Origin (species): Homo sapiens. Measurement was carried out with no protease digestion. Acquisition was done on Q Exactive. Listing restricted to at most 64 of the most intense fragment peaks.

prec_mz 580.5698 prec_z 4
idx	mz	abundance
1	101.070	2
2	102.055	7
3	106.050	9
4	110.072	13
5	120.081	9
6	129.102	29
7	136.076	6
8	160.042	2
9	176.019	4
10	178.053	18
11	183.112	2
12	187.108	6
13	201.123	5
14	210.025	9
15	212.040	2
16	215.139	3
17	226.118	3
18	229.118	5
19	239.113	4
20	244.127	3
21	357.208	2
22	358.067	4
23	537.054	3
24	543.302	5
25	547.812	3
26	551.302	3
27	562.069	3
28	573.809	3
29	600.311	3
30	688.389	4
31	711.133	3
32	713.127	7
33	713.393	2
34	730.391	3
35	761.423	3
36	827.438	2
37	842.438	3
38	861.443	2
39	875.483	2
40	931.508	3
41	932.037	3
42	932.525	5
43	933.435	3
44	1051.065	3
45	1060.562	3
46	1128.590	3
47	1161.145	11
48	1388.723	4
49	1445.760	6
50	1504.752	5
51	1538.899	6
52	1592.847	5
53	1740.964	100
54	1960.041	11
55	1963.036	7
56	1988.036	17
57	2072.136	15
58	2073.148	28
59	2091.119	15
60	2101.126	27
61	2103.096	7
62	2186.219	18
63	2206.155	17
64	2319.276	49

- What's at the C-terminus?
  S, that is, serine.

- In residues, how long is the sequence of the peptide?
  It has 20 residues.

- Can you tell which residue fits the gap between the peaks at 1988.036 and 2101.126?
  Subtraction gives 113.090, which matches the residue mass of leucine or isoleucine (L/I) (113.084).

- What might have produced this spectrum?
  1) LDKLKEFGNTLEDKARELIS | 0.99

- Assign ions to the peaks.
  y1: 106.050
y6: 688.389
y9: 1060.562
y13: 1445.760
y14: 1592.847
y15^2: 861.443
y17: 1963.036
y18: 2091.119
y19: 2206.155
b2: 229.118
b3: 357.208
b8: 931.508
b10^2: 573.809
b12: 1388.723
b17: 1988.036
b18: 2101.126
b18^2: 1051.065
y18-18: 2073.148
b10-18: 1128.590
a2: 201.123
a17: 1960.041
imm. E: 102.055
imm. F: 120.081

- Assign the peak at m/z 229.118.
  m/z: 229.118 | Ion: b2 | Description: the first 2 residues (LD), charge 1+

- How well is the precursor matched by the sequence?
  Error +0.8 ppm vs. calculated m/z 580.5693.